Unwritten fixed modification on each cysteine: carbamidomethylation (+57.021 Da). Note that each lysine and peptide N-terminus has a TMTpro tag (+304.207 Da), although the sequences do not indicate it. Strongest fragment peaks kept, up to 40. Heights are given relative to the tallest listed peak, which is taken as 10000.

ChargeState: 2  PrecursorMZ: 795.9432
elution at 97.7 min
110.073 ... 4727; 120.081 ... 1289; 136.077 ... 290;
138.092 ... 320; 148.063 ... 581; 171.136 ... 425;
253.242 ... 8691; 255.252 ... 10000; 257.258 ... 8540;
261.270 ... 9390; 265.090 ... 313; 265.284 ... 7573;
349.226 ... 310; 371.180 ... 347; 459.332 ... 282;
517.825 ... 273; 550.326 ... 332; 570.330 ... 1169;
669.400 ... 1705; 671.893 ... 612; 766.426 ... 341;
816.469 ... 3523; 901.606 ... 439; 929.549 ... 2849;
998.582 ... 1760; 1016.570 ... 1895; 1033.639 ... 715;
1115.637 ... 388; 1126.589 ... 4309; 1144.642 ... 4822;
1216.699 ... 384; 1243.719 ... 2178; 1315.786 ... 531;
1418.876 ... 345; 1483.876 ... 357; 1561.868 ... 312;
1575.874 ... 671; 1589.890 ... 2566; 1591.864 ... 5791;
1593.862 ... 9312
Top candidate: QHVFISQVVTE, 99%
PTMs: only the fixed ones
Elemental formula: C66[13C]7H116N16[15N]2O21
Order taken from the database: Q1-H2
Identified fragments: 110.073 -> imm(H) | 120.081 -> imm(F) | 148.063 -> y1 | 570.330 -> b2 | 669.400 -> b3 | 671.893 -> b9++ | 816.469 -> b4 | 929.549 -> b5 | 998.582 -> b6-H2O | 1016.570 -> b6 | 1144.642 -> b7 | 1243.719 -> b8

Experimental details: Organism of origin: Cricetulus griseus. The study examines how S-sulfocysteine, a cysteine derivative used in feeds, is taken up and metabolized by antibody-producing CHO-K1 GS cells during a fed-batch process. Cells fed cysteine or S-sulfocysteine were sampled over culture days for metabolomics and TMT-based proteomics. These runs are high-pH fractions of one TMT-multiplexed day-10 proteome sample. Experimental condition: run type: fraction series; strain: CHO-K1 GS; material: cells; extract: tryptic peptides, high pH reversed-phase fraction; fraction: fraction 3. Enzyme: trypsin. The mass spectrometer used for acquisition was timsTOF Pro.